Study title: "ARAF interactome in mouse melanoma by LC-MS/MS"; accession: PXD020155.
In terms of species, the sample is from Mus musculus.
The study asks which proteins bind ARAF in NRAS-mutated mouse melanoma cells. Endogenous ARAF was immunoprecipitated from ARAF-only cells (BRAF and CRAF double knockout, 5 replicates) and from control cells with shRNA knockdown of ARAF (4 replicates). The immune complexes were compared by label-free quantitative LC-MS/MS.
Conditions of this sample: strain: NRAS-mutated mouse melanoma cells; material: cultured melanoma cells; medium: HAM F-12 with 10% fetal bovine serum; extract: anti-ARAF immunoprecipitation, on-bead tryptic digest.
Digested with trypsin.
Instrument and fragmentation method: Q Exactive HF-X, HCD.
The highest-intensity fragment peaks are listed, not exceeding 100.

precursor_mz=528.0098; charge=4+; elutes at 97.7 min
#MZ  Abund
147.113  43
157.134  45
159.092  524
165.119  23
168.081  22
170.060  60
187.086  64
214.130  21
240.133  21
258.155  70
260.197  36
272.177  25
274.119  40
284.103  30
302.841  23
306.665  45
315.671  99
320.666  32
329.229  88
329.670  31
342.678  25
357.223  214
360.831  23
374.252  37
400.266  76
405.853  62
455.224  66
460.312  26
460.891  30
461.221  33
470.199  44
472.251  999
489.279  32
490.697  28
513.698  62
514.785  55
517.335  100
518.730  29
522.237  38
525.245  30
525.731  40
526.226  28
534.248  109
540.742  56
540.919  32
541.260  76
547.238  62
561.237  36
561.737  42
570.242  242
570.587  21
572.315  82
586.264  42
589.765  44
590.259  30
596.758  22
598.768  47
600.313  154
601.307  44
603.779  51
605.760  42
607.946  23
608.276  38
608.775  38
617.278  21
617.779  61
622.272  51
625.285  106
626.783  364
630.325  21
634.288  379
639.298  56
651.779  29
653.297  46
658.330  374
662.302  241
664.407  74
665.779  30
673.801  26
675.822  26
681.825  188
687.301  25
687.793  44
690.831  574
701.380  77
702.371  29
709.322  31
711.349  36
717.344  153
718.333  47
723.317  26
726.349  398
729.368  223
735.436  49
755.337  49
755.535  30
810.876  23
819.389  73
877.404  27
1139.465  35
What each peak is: 147.113 [y1], 260.197 [y2], 460.312 [y4], 517.335 [y5], 664.407 [y6], 735.436 [y7], 598.768 [y10^2+], 634.288 [y11^2+], 690.831 [y12^2+], 726.349 [y13^2+], 819.389 [y14^2+], 258.155 [b2], 357.223 [b3], 472.251 [b4], 658.330 [b5], 329.670 [b5^2+], 729.368 [b6], 540.742 [b9^2+], 622.272 [b10^2+], 687.793 [b11^2+], 723.317 [b12^2+], 589.765 [y10-18^2+], 590.259 [y10-17^2+], 625.285 [y11-18^2+], 681.825 [y12-18^2+], 717.344 [y13-18^2+], 810.876 [y14-17^2+], 455.224 [b4-17], 320.666 [b5-18^2+], 711.349 [b6-18], 329.229 [a3], 159.092 [immonium W]
Call: RTVDWALAEYMAFGSLLK and a calcium ion in place of two protons (+37.947 Da), position not fixed by the fragments, good
Neutral mass: 2108.010 Da